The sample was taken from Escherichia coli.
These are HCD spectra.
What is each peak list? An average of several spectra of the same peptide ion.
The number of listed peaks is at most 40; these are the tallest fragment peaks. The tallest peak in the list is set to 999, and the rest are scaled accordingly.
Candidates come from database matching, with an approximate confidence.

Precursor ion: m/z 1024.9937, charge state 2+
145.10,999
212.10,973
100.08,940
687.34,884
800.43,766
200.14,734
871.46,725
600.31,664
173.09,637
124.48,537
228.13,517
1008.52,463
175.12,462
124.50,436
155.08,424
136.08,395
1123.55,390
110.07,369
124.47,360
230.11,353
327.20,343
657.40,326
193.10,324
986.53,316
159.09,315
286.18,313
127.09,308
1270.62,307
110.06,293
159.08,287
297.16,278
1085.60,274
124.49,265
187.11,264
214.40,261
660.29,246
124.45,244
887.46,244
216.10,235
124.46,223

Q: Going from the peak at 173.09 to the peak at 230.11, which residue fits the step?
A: Difference 57.02, in line with glycine (G) (residue mass 57.02).

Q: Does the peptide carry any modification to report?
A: The answer is yes: phosphorylation on S5.

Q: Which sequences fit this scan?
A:
* ATGAS[+79.9663]VVLFDHALSPAQER (0.95)

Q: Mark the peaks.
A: 175.12 (y1), 600.31 (y5), 687.34 (y6), 800.43 (y7), 871.46 (y8), 1008.52 (y9), 1123.55 (y10), 1270.62 (y11), 173.09 (b2), 230.11 (b3), 155.08 (b2-H2O), 212.10 (b3-H2O), 145.10 (a2), 159.08 (int(TG)), 297.16 (int(PAQ)), 110.07 (imm(H))